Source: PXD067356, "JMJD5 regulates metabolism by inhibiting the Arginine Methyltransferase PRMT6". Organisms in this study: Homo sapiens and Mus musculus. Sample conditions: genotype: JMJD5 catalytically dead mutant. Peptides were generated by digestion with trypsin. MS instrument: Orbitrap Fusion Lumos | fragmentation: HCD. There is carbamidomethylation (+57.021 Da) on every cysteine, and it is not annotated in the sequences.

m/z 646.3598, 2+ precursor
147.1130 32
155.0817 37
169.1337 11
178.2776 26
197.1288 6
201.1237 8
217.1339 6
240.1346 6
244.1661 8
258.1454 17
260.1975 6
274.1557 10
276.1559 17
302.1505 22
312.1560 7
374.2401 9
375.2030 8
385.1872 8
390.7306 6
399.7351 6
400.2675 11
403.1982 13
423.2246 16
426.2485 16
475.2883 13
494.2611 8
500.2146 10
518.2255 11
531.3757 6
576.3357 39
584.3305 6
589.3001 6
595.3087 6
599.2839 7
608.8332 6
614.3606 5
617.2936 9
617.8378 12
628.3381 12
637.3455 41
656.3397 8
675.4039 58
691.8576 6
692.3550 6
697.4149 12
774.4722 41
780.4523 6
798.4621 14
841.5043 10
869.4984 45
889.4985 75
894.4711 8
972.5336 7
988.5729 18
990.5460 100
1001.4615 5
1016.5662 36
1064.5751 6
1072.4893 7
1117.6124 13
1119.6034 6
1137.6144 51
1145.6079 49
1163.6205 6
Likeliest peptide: ARAVWLTAFEK
Reliability: confident, 99%
Molecular formula: C61H94N16O15; Error: -2.6 ppm; Share of listed intensity explained: 31%; Cleavages seen: 8 of 10; Protein: Zinc finger C3H1 domain-containing protein (ZFC3H1, O60293); Taxon: Homo sapiens
Matched peaks:
147.1130,y1
258.1454,y2-H2O
276.1559,y2
390.7306,b7-H2O++
399.7351,b7++
423.2246,y3
426.2485,b8-H2O++
494.2611,y4
584.3305,b5
595.3087,y5
697.4149,b6
780.4523,b7-H2O
798.4621,b7
841.5043,a8
869.4984,b8
894.4711,y7
988.5729,a9
1016.5662,b9
1064.5751,y9
1117.6124,a10
1145.6079,b10
Probably co-isolated: GPFTDVVTTNLK (2+, m/z 646.35): b2 155.0817, y2 260.1975, b3 302.1505, y3 374.2401, b4 403.1982, y4 475.2883, b5 518.2255, y5 576.3357, b6 617.2936, y6 675.4039, y7 774.4722, y8 889.4985, y9 990.5460, y10 1137.6144